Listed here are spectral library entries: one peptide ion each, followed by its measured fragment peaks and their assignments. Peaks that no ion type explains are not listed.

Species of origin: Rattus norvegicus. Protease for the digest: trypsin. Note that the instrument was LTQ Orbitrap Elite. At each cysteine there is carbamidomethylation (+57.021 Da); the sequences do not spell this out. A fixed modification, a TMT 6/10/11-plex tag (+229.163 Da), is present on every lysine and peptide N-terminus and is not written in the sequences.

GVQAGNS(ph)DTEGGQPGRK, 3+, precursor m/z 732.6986
(101.071 8) <immonium Q>
(102.054 6) <immonium E>
(230.170 48) <cleaved tag>
(287.193 9) <b1>
(335.217 13) <y4-17(2+)>
(343.730 8) <y4(2+)>
(358.267 7) <a2>
(376.277 13) <y1>
(386.261 14) <b2>
(464.780 20) <y7(2+)>
(514.315 17) <b3>
(572.377 6) <y3-17>
(579.825 32) <y9(2+)>
(585.361 13) <b4>
(637.344 9) <y10(2+)>
(642.384 8) <b5>
(669.423 18) <y4-17>
(686.455 8) <y4>
(700.040 100) <parent-98(3+)>
(756.431 9) <b6>
(792.914 7) <y14-98(2+)>
(940.483 11) <b8-98>
(1170.570 7) <b10-98>
Reliability: 0.99